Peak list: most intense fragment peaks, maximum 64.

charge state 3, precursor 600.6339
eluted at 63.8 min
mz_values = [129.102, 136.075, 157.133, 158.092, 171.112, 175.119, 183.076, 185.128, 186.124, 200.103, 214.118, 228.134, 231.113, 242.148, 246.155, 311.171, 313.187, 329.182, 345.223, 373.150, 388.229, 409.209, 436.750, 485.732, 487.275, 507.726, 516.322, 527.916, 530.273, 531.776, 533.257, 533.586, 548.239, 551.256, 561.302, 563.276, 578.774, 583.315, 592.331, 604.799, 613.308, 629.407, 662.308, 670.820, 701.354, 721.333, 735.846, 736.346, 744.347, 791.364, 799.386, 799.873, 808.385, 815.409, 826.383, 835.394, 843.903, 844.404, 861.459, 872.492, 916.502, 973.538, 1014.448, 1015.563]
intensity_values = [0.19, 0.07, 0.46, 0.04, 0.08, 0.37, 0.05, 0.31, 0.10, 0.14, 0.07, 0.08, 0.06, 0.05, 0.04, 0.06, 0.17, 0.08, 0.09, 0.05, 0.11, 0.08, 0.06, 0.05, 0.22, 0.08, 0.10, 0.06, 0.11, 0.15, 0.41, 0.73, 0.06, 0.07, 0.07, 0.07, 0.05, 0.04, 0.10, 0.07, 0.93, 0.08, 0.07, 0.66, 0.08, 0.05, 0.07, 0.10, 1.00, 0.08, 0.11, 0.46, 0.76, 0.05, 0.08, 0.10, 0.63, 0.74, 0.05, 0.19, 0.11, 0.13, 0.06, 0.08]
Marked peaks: 136.08 (immonium Y), 157.13 (a2), 158.09 (y1-NH3), 171.11 (int. VA), 175.12 (y1), 185.13 (b2), 200.10 (int. AQ), 246.16 (y2), 313.19 (b3), 345.22 (y3), 531.78 (y9²⁺), 561.30 (y5), 604.80 (y10-NH3²⁺), 613.31 (y10²⁺), 662.31 (y11-NH3²⁺), 670.82 (y11²⁺), 721.33 (y6), 735.85 (y12-NH3²⁺), 736.35 (y12-NH3²⁺ iso1), 799.39 (y13-H2O²⁺), 799.87 (y13-NH3²⁺), 808.39 (y13²⁺), 835.39 (y14-NH3²⁺), 843.90 (y14²⁺), 844.40 (y14²⁺ iso1)
Match: LAQFDYGRKC(+57.02)SEVAR
Probability correct: 0.99
Other candidates: nothing close
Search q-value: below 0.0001
Neutral mass: 1798.880 Da
Order taken from the database: G7-K9, S11-E12
Looks chimeric with: GGLTQDLKAAAR/2 at m/z 600.84, with 228.13 (b3), 329.18 (b4), 388.23 (y4), 516.32 (y5), 629.41 (y6), 872.49 (y8), 973.54 (y9)

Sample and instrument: Organisms in this study: Homo sapiens and Mus musculus. Enzyme used for proteolysis: trypsin. Measured on Q Exactive.